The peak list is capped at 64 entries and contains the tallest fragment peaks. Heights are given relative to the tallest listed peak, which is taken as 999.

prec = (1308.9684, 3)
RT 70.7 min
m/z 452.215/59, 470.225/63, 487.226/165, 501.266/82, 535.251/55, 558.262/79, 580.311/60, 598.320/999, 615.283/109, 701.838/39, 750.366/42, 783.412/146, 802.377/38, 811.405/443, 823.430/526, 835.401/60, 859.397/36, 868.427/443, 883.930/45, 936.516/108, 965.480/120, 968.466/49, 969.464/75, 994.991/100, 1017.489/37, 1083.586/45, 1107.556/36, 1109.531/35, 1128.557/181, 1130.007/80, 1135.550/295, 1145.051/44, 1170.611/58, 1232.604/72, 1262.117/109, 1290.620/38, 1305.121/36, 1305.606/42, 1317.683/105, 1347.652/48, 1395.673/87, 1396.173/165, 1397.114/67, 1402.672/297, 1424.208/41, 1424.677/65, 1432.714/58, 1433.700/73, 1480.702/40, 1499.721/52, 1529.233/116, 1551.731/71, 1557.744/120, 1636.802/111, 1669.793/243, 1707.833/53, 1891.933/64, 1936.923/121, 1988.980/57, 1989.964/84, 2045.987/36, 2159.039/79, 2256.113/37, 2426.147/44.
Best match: GRTGDAGPVGPP(ox)GPP(ox)GPP(ox)GPP(ox)GPPSAGFDFSFLPQPPQEK
Posterior probability: 70%
Neutral mass: 3923.883 Da
Labelled peaks: 452.22: internal PPQE, 487.23: b5, 501.27: y4, 535.25: internal PP(ox)GPP(ox)G, 558.26: b6, 580.31: y5-H2O, 598.32: y5, 615.28: b7, 701.84: b16^2+, 750.37: b17^2+, 783.41: a9, 811.41: b9, 823.43: y7, 835.40: b19^2+, 868.43: b10, 883.93: b20^2+, 936.52: y8, 965.48: b11, 994.99: y18^2+, 1017.49: b23^2+, 1083.59: y9, 1107.56: a13, 1109.53: b25^2+, 1128.56: y21^2+, 1135.55: b13, 1145.05: b26^2+, 1170.61: y10, 1232.60: b14, 1262.12: y24^2+, 1290.62: y25^2+, 1317.68: y11, 1395.67: y27^2+, 1396.17: y27^2+ 13C, 1402.67: b16, 1432.71: y12, 1480.70: y29^2+, 1499.72: b17, 1529.23: y30^2+, 1551.73: b33^2+, 1557.74: y31^2+, 1636.80: y14, 1669.79: b19, 1707.83: y15, 1891.93: y17, 1936.92: b22, 1988.98: y18, 2045.99: y19, 2159.04: y20, 2256.11: y21, 2426.15: y23

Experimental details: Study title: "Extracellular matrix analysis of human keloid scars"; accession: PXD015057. The sample originates from Homo sapiens. Recorded for this sample: material: dermis (de-epithelialized skin); extract: 4 M guanidine hydrochloride (integral ECM fraction). The proteins had been digested by trypsin. Analysis was carried out on Q Exactive.